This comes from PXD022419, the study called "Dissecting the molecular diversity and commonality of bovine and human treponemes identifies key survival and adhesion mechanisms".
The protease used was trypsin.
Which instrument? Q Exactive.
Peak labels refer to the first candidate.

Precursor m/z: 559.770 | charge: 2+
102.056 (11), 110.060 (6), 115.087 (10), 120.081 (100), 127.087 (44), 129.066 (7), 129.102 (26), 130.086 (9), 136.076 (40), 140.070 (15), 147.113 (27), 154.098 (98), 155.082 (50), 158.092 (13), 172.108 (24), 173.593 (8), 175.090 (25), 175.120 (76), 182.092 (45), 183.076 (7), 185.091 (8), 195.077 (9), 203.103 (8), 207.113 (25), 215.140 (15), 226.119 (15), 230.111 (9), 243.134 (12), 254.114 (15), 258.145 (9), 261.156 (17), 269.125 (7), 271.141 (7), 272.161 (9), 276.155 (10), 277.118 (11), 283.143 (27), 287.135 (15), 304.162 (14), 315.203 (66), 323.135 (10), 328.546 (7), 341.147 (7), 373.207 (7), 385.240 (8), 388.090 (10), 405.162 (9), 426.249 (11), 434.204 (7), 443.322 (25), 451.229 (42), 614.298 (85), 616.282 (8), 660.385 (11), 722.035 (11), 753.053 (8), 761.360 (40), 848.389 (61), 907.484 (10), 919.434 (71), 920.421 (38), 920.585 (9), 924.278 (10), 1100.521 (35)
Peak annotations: y1 +R (175.120), y2 +E (304.162), y3 +F (451.229), y4 +Y (614.298), y5 +F (761.360), y6 +S (848.389), y7 +A (919.434), b3 +QAA (271.141), y1-NH3 (158.092), y2-NH3 (287.135), y3-NH3 (434.204), b2-H2O (182.092), b2-NH3 (183.076), b3-NH3 (254.114), b4-NH3 (341.147), a2 (172.108), int. FE (277.118), immonium E (102.056), immonium F (120.081), immonium Y (136.076)
ID: QAASFYFER [99%]
PTMs: none | Elemental formula: C52H71N13O15 | Theoretical neutral mass: 1117.5193 Da | Intensity explained: 46% | Bond coverage: 7 of 8 | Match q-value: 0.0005